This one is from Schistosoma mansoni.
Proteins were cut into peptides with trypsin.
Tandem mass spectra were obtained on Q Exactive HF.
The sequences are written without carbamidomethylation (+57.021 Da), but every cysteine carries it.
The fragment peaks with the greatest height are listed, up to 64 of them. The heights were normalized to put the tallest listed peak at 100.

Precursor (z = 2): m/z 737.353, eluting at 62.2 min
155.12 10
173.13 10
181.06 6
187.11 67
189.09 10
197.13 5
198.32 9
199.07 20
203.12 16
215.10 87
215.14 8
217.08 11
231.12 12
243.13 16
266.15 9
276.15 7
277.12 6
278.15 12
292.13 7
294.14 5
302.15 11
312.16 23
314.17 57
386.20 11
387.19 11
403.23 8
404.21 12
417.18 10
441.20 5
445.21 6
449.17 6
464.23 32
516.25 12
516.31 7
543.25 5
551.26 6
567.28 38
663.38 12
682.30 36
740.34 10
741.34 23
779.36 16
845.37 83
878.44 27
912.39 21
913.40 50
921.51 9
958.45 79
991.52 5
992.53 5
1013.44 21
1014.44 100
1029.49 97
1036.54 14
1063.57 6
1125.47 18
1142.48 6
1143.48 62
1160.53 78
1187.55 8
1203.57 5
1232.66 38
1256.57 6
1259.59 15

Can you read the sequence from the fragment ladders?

Precursor (2+) at m/z 737.353: neutral mass 1472.691 Da.

The y ions, taken from the C-terminus, build up from water plus a proton (19.018):
y2 276.15: +257.13 = a gap that may be A + W, or E + K, or R + T (this step gives no order)
y3 404.21: +128.06 = Q
y4 567.28: +163.07 = Y
y5 682.30: +115.02 = D
y6 845.37: +163.07 = Y
y7 958.45: +113.08 = L/I
y8 1029.49: +71.04 = A
y9 1160.53: +131.04 = M
y10 1259.59: +99.06 = V
Last y ion to MH+: 214.11 = a gap that may be D + V (this step gives no order)

b series, read from the N-terminus, beginning at a proton (1.007):
b2 215.10: +214.09 = a gap that may be D + V (this step gives no order)
b3 314.17: +99.07 = V
b4 445.21: +131.04 = M
b5 516.25: +71.04 = A

Putting the steps together: {214.09}VMALYDYQ{257.13}. This is not a full sequence. L is written for L/I.

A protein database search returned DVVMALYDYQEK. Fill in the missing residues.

214.09: DV, 214.095 by calculation
257.13: EK, 257.138 by calculation
Peptide mass: 1472.686 Da (calculated).

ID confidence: probable
Fragment assignments: 187.11 a2+, 203.12 internal VM-CO, 215.10 b2+, 231.12 internal VM, 276.15 y2+, 292.13 internal YQ, 302.15 internal VMA, 314.17 b3+, 386.20 y3-H2O+, 387.19 y3-NH3+, 404.21 y3+, 445.21 b4+, 516.25 b5+, 567.28 y4+, 682.30 y5+, 845.37 y6+, 958.45 y7+, 1029.49 y8+, 1160.53 y9+, 1259.59 y10+
Probable co-eluting peptide: ESLETGDFEWMK/2 at m/z 736.32, with 217.08 b2+, 278.15 y2+, 464.23 y3+, 740.34 y5+, 912.39 y7+, 1013.44 y8+, 1142.48 y9+